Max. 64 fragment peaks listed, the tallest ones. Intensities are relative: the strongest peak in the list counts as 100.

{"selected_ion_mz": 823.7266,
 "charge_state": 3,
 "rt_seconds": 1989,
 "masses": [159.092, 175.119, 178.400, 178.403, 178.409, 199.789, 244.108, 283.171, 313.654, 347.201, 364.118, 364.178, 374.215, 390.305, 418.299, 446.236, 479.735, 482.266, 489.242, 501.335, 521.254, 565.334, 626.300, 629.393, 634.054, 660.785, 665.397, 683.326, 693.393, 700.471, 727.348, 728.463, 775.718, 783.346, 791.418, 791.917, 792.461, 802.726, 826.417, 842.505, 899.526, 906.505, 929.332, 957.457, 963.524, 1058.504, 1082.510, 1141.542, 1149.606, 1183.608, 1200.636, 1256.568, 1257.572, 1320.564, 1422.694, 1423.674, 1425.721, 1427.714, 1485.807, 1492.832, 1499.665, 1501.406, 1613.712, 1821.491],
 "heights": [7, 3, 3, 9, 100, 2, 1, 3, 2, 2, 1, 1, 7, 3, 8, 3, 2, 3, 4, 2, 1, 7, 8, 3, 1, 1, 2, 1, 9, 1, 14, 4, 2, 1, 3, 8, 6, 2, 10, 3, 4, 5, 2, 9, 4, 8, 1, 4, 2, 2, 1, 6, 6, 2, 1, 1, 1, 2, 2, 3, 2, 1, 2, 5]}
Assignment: [TMTpro]-IM[Oxidation]QVNGWDM[Oxidation]TMVTHDQAR
Est. probability: 99%
Alternative assignments: -
PTMs: a TMTpro tag on the N-terminus, oxidation on M2 and oxidation on M9; Calculated monoisotopic mass: 2468.1571 Da; Matched intensity: 48%; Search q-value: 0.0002; From protein: Tax1-binding protein 3 (TAX1BP3, O14907); Location: 77-94; Neutral mass: 2468.158 Da; Order taken from the database: D8-M9, Q16-A17
Interpreted peaks: 159.092 = imm(W), 175.119 = y(1), 313.654 = y(5)^2+, 364.118 = int DM[Oxidation]T, 364.178 = y(6)^2+, 374.215 = y(3), 390.305 = a(1), 418.299 = b(1), 489.242 = y(4), 501.335 = b(2)-CH4SO, 565.334 = b(2), 626.300 = y(5), 629.393 = b(3)-CH4SO, 660.785 = y(11)^2+, 665.397 = a(3), 693.393 = b(3), 727.348 = y(6), 728.463 = b(4)-CH4SO, 792.461 = b(4), 826.417 = y(7), 842.505 = b(5)-CH4SO, 899.526 = b(6)-CH4SO, 906.505 = b(5), 957.457 = y(8), 963.524 = b(6), 1058.504 = y(9), 1141.542 = y(10)-CH4SO, 1149.606 = b(7), 1200.636 = b(8)-CH4SO, 1256.568 = y(11)-CH4SO, 1257.572 = y(11)-CH4SO iso1, 1320.564 = y(11), 1499.665 = y(13)-CH4SO, 1613.712 = y(14)-CH4SO

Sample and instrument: organism=Homo sapiens. Sample conditions: strain: HCT116; material: cell lysate; extract: soluble fraction after 48-58 °C heat gradient; multiplexed treatments: water control, O-acetyl-ADP-ribose, ADP-ribose, nicotinamide, NAD, AMP (1 mM each). The protease used was trypsin. MS2 spectra: HCD, acquired on Orbitrap Fusion Lumos.